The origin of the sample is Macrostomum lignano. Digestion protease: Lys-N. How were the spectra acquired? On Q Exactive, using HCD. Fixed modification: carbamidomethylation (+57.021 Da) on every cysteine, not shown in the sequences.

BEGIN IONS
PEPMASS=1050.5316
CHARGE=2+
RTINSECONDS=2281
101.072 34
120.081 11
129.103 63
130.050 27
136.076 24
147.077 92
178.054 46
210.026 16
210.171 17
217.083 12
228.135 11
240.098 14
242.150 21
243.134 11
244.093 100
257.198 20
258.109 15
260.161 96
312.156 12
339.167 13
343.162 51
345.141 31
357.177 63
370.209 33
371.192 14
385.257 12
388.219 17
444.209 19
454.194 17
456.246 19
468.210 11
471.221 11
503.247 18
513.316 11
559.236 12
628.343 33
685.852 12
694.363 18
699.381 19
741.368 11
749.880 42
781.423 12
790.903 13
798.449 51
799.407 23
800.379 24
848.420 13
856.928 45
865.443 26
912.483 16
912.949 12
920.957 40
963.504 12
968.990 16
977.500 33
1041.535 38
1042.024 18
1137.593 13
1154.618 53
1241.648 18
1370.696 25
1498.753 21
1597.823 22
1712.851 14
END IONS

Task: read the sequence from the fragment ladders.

A precursor at m/z 1050.5316 with charge 2+ means a neutral mass of 2099.049 Da.

Reading from the C-terminal end, the y series starts at water plus a proton (19.018):
y1 147.077: +128.059 = Q
y2 260.161: +113.084 = L/I
y3 388.219: +128.058 = Q
y4 503.247: +115.028 = D
What remains between the final y ion and the whole peptide (MH+)? 1596.81 = an unread stretch

The b ions, taken from the N-terminus, build up from a proton (1.007):
b2 257.198: +256.191 = tentatively K + K
b3 385.257: +128.059 = Q
b4 513.316: +128.059 = Q
b5 628.343: +115.027 = D
b6 699.381: +71.038 = A
b7 798.449: +99.068 = V
b9 1041.535: +243.086 = perhaps D + Q, or E + N, or G + W (order unknown)
b10 1154.618: +113.083 = L/I
b11 1241.648: +87.030 = S
b12 1370.696: +129.048 = E
b13 1498.753: +128.057 = Q
b14 1597.823: +99.070 = V
b15 1712.851: +115.028 = D
MH+ minus water minus the last b ion: 369.19 = an unread stretch

So far the sequence reads (256.191 Da)QQDAV(243.086 Da)LSEQVDQLQ, with masses in place of the unread parts. Mass does not tell L from I, so L stands for either.

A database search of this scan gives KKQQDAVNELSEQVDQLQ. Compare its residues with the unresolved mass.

KK weighs 256.190, for the gap of 256.191.
NE weighs 243.086, for the gap of 243.086.
Calculated mass 2099.049 Da; observed 2099.049 Da.

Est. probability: 0.99
Fragment assignments: immonium Q at 101.072; y1-NH3 at 130.050; y1 at 147.077; int. SE at 217.083; int. QV at 228.135; int. EQ-H2O at 240.098; y2-H2O at 242.150; y2-NH3 at 243.134; int. QD at 244.093; b2 at 257.198; int. EQ at 258.109; y2 at 260.161; int. NEL-H2O at 339.167; int. VNE at 343.162; int. SEQ at 345.141; int. NEL at 357.177; y3-H2O at 370.209; y3-NH3 at 371.192; b3 at 385.257; y3 at 388.219; int. NELS at 444.209; int. VNEL at 456.246; int. QVDQ at 471.221; y4 at 503.247; b4 at 513.316; b5 at 628.343; b12++ at 685.852; b6 at 699.381; b13-NH3++ at 741.368; b13++ at 749.880; b7-NH3 at 781.423; b14-NH3++ at 790.903; b7 at 798.449; b14++ at 799.407; b15-NH3++ at 848.420; b15++ at 856.928; b16++ at 920.957; b17-NH3++ at 968.990; b17++ at 977.500; b9 at 1041.535; precursor-NH3++ at 1042.024; b10-NH3 at 1137.593; b10 at 1154.618; b11 at 1241.648; b12 at 1370.696; b13 at 1498.753; b14 at 1597.823; b15 at 1712.851